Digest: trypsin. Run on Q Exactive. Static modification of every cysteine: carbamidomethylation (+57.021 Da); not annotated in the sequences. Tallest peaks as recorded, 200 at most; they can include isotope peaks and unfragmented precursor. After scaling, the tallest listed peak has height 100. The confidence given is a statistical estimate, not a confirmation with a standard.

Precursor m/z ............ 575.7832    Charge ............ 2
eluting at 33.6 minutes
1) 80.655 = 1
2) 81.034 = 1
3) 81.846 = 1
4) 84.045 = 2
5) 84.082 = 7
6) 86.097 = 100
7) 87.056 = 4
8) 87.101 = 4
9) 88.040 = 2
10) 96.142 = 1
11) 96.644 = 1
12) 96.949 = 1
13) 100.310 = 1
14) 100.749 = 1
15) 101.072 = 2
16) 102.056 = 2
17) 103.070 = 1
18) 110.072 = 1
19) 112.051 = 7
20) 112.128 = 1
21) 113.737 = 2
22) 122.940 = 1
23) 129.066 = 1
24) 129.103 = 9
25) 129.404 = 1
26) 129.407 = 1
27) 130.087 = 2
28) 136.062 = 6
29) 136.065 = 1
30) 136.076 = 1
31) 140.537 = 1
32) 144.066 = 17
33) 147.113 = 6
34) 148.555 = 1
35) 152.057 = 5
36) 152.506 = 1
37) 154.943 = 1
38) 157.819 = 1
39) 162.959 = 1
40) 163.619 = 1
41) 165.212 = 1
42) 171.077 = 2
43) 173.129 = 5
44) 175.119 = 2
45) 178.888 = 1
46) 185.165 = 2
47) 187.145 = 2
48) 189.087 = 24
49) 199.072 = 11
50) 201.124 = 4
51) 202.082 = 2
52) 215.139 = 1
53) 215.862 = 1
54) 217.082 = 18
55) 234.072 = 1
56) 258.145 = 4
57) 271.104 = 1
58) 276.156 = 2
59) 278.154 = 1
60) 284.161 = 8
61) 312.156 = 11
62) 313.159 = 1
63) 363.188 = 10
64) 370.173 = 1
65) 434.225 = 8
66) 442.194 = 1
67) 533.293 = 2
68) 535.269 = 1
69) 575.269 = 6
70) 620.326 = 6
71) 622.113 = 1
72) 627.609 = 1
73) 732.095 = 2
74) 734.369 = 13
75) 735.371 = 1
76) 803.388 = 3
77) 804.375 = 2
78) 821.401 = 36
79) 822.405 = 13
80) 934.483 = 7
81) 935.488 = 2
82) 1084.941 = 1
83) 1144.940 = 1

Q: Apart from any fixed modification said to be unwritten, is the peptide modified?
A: No, none to report.

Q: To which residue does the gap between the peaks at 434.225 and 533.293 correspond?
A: Between the peaks lies a gap of 99.068, matching valine (V), for which the residue mass is 99.068.

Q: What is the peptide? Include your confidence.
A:
1. DTISNSVASEK: 99%

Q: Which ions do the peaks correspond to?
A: 86.10 imm. L/I, 821.40 y8, 189.09 a2, 217.08 b2, 822.41 y8+i, 734.37 y7, 312.16 b3-H2O, 199.07 b2-H2O, 363.19 y3, 129.10 y1-H2O, 434.23 y4, 84.08 imm. K-NH3, 934.48 y9, 620.33 y6, 147.11 y1, 173.13 int IS-CO, 258.15 y2-H2O, 87.10 imm. L/I+i, 201.12 int IS, 87.06 imm. N, 803.39 y8-H2O, 804.38 y8-NH3, 130.09 y1-NH3, 533.29 y5, 187.15 int TI-CO, 202.08 int SN, 276.16 y2, 102.06 imm. E, 935.49 y9+i, 88.04 a1, 84.05 imm. E-H2O, 215.14 int TI, 735.37 y7+i, 313.16 b3-H2O+i

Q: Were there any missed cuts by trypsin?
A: There are none.

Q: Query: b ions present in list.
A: b2.

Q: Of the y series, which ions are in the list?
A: y1, y2, y3, y4, y5, y6, y7, y8 and y9.